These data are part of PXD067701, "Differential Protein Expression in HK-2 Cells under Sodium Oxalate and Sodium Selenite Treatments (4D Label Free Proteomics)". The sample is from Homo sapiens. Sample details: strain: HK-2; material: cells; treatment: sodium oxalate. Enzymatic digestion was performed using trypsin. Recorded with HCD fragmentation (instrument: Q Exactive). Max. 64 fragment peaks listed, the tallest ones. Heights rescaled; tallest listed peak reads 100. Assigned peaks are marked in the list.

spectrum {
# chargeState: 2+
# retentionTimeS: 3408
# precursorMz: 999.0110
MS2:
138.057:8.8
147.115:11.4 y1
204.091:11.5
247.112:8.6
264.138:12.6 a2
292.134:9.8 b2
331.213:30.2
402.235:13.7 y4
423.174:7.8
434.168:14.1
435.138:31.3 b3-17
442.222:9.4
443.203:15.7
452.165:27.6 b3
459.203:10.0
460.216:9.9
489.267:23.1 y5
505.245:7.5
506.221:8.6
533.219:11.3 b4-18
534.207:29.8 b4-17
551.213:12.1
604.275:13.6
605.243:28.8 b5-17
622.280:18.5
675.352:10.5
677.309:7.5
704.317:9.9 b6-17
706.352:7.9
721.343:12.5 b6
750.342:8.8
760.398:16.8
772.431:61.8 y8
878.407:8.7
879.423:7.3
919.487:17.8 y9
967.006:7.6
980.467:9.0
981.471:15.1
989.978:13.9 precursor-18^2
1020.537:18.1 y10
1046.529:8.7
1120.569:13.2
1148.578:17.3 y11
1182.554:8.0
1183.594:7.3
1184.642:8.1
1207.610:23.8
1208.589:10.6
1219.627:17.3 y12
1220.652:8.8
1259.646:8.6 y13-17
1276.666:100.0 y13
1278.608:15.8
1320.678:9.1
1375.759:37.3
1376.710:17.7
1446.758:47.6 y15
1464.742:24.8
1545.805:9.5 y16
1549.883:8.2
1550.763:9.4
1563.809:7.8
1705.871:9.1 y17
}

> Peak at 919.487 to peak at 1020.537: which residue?
It works out to 101.050, which fits threonine (T) (residue mass 101.048).

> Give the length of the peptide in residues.
The peptide is 19 residues long.

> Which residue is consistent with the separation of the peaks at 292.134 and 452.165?
They sit 160.031 apart, and that matches cysteine (C) with carbamidomethylation (residue mass 160.031).

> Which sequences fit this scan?
  QYC(cam)VAVGAQTFPSVSAPSK | secure

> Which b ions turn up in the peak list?
b2, b3 and b6.

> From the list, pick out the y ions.
y1, y4, y5, y8, y9, y10, y11, y12, y13, y15, y16 and y17.

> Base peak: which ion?
m/z: 1276.666 | Ion: y13 | Description: the last 13 residues (GAQTFPSVSAPSK), charge 1+